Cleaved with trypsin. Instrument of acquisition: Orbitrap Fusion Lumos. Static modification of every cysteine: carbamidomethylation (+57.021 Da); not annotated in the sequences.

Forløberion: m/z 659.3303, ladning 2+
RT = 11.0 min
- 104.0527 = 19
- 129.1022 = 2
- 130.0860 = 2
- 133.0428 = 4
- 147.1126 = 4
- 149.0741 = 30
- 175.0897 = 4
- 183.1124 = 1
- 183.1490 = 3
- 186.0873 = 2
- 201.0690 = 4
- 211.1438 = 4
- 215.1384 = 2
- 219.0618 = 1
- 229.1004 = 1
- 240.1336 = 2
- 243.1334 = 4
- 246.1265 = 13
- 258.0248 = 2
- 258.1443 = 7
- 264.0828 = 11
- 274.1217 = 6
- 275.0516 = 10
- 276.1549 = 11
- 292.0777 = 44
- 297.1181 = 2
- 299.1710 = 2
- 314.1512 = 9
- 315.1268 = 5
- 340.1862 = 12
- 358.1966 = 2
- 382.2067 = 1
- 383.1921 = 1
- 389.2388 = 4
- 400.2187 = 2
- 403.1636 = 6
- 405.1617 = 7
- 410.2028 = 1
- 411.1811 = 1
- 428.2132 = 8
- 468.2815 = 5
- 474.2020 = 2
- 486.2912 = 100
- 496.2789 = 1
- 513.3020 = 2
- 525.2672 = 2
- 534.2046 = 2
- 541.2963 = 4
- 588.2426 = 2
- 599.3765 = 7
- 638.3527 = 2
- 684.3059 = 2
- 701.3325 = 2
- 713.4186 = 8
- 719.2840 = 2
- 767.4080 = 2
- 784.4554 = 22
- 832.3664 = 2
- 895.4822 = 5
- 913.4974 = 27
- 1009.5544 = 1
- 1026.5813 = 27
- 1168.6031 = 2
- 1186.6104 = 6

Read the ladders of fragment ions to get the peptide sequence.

Given a precursor m/z of 659.3303 and a charge of 2+, the neutral mass equals 1316.646 Da.

The y ions, taken from the C-terminus, build up from water plus a proton (19.018):
y1 147.1126: +128.0948 = K
y2 276.1549: +129.0423 = E
y3 389.2388: +113.0839 = L/I
y4 486.2912: +97.0524 = P
y5 599.3765: +113.0853 = L/I
y6 713.4186: +114.0421 = N
y7 784.4554: +71.0368 = A
y8 913.4974: +129.0420 = E
y9 1026.5813: +113.0839 = L/I
y10 1186.6104: +160.0291 = C(+57.02)
Between the last y ion and the whole peptide (MH+): 131.04 = M

From the N-terminus, the b series, with one proton (1.007) as its origin:
b2 292.0777: +291.0704 = a mass that would fit C(+57.02) + M
b3 405.1617: +113.0840 = L/I
b4 534.2046: +129.0429 = E
b6 719.2840: +185.0794 = a mass that would fit A + N, or G + Q
b7 832.3664: +113.0824 = L/I

Assigned peptide MCLEANIPLEK, theoretical mass 1316.647 Da. The ladders do not distinguish L from I.

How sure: 0.99
Peak identities:
104.0527  M immonium
129.1022  y1-H2O
130.0860  y1-NH3
133.0428  C(cam) immonium
147.1126  y1
183.1490  int(IP-CO)
186.0873  int(AN)
211.1438  int(IP)
215.1384  int(LE-CO)
243.1334  int(LE)
246.1265  int(CL-CO)
258.1443  y2-H2O
264.0828  a2
274.1217  int(CL)
276.1549  y2
292.0777  b2
297.1181  int(EAN-H2O)
299.1710  int(ANI)
315.1268  int(EAN)
340.1862  int(PLE)
389.2388  y3
403.1636  int(CLE)
405.1617  b3
428.2132  int(LEAN)
468.2815  y4-H2O
474.2020  int(CLEA)
486.2912  y4
534.2046  b4
599.3765  y5
713.4186  y6
719.2840  b6
784.4554  y7
832.3664  b7
895.4822  y8-H2O
913.4974  y8
1009.5544  y9-NH3
1026.5813  y9
1168.6031  y10-H2O
1186.6104  y10